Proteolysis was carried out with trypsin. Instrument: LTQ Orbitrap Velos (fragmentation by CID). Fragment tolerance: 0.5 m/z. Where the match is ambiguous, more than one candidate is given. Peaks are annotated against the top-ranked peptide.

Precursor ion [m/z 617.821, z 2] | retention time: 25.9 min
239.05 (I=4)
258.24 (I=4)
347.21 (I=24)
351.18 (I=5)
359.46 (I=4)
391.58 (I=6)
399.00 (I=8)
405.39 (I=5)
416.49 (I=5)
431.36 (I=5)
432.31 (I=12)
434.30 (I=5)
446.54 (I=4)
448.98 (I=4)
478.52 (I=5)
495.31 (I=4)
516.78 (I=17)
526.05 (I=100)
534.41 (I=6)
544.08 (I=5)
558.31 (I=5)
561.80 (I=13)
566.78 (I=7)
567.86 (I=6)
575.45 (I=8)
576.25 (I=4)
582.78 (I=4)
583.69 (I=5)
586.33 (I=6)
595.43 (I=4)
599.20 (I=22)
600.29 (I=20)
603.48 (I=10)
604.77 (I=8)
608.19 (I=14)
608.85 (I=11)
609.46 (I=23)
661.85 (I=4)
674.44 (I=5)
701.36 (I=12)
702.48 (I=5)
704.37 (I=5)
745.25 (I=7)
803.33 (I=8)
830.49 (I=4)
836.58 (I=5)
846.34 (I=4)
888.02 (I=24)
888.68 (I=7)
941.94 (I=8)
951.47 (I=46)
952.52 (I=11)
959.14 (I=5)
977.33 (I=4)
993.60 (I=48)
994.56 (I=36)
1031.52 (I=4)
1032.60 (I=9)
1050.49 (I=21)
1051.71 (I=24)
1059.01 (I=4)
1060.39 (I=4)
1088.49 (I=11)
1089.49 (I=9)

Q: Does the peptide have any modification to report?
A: Yes. Modification entry: oxidation on M6.

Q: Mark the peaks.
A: y2-H2O at 258.24, y3 at 347.21, y9-H2O²⁺ at 516.78, y9²⁺ at 526.05, precursor-H2O²⁺ at 608.85, b6 at 674.44, y8 at 951.47, y8 13C at 952.52, y9-H2O at 1032.60, y9 at 1050.49, b10 at 1088.49, b10 13C at 1089.49

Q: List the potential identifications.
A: AIVDQM[Oxidation]TLAEK [high]

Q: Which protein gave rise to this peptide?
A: beta-glucosidase (BN1708_005852, A0A0G4MEI7), residues 59 to 69; number of other genes with the same peptide: 6.

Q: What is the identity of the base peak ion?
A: m/z 526.05: y9²⁺, the last 9 residues (VDQMTLAEK), charge 2+.

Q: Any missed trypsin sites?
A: No.

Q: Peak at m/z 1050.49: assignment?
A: The ion at m/z 1050.49 is y9, corresponding to the last 9 residues (VDQMTLAEK), charge 1+.